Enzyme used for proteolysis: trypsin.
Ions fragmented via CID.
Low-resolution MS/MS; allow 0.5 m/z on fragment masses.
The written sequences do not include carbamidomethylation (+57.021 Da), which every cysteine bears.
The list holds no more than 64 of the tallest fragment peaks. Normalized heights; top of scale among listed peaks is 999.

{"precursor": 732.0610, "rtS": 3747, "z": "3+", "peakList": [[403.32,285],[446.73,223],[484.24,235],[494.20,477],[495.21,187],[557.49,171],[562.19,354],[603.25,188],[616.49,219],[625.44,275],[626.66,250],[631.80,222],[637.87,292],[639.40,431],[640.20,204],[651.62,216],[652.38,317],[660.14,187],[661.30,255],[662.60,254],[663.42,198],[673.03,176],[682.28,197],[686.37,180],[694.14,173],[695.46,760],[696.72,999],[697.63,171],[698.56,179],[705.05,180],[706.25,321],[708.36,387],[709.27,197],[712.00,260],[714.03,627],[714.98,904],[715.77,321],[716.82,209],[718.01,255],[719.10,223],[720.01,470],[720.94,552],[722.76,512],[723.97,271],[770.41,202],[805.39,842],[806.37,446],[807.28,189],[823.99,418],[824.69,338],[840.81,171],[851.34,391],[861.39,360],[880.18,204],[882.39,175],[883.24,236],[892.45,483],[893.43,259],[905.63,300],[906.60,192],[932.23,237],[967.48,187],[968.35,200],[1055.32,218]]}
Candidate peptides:
#1 WRPLTDVVDGYSPTLPHLK | 0.99
Chemical formula: C102H156N26O28 | Theoretical neutral mass: 2193.1582 Da | Precursor mass error: +1.3 ppm | Bond coverage: 6 of 18 | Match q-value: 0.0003 | Precursor neutral mass: 2193.161 Da
Marked peaks: 403.32 = y7^2 | 484.24 = b8^2 | 494.20 = y4 | 495.21 = y4+i | 695.46 = b12^2 | 708.36 = y6 | 709.27 = y6+i | 805.39 = y7 | 806.37 = y7+i | 851.34 = b15^2 or b7-17 | 892.45 = y8 | 893.43 = y8+i | 967.48 = b8 | 1055.32 = y9